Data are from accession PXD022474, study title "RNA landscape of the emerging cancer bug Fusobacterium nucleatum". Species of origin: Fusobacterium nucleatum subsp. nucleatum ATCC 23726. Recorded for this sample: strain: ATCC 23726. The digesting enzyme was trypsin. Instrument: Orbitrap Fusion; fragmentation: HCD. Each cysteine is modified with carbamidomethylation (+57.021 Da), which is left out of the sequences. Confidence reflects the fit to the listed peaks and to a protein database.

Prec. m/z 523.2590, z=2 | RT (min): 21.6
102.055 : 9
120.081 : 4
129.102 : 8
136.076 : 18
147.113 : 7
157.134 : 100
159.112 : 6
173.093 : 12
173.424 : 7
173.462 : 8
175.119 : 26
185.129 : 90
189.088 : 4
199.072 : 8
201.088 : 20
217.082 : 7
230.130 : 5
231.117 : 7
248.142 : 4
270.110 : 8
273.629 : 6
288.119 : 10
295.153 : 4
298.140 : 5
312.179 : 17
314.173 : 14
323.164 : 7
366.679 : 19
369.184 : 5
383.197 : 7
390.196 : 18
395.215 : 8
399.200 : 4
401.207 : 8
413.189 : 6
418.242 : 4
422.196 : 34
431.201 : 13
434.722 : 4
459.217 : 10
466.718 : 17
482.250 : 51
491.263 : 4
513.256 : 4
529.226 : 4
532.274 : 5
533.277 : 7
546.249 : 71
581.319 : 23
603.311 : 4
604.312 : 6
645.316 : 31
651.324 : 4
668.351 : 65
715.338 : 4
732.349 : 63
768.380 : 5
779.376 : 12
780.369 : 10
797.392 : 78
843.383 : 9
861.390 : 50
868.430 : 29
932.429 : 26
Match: LAESVSM[Oxidation]HR
Reliability: 99%
Not ruled out: nothing close
Modifications: oxidation on M7
Chemical formula: C42H72N14O15S
Bonds covered: 8 of 8
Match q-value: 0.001
Precursor neutral mass: 1044.503 Da
Ion assignments:
102.055 : 9 "imm. E"
120.081 : 4 "none"
129.102 : 8 "none"
136.076 : 18 "none"
147.113 : 7 "none"
157.134 : 100 "a_2"
159.112 : 6 "none"
173.093 : 12 "internal-AE-CO"
173.424 : 7 "none"
173.462 : 8 "none"
175.119 : 26 "y_1"
185.129 : 90 "b_2"
189.088 : 4 "internal-ES-CO"
199.072 : 8 "internal-ES-H2O"
201.088 : 20 "internal-AE"
217.082 : 7 "internal-ES"
230.130 : 5 "none"
231.117 : 7 "none"
248.142 : 4 "none"
270.110 : 8 "internal-AES-H2O"
273.629 : 6 "y_4 2+"
288.119 : 10 "internal-AES"
295.153 : 4 "y_2-NH3"
298.140 : 5 "none"
312.179 : 17 "y_2"
314.173 : 14 "b_3"
323.164 : 7 "y_5 2+"
366.679 : 19 "y_6 2+"
369.184 : 5 "none"
383.197 : 7 "b_4-H2O"
390.196 : 18 "none"
395.215 : 8 "y_3-CH4SO"
399.200 : 4 "y_7-CH4SO 2+"
401.207 : 8 "b_4"
413.189 : 6 "none"
418.242 : 4 "none"
422.196 : 34 "y_7-H2O 2+"
431.201 : 13 "y_7 2+"
434.722 : 4 "y_8-CH4SO 2+"
459.217 : 10 "y_3"
466.718 : 17 "y_8 2+"
482.250 : 51 "y_4-CH4SO"
491.263 : 4 "precursor-CH4SO 2+"
513.256 : 4 "none"
529.226 : 4 "y_4-NH3"
532.274 : 5 "none"
533.277 : 7 "none"
546.249 : 71 "y_4"
581.319 : 23 "y_5-CH4SO"
603.311 : 4 "none"
604.312 : 6 "none"
645.316 : 31 "y_5"
651.324 : 4 "none"
668.351 : 65 "y_6-CH4SO"
715.338 : 4 "none"
732.349 : 63 "y_6"
768.380 : 5 "none"
779.376 : 12 "none"
780.369 : 10 "none"
797.392 : 78 "y_7-CH4SO"
843.383 : 9 "y_7-H2O"
861.390 : 50 "y_7"
868.430 : 29 "y_8-CH4SO"
932.429 : 26 "y_8"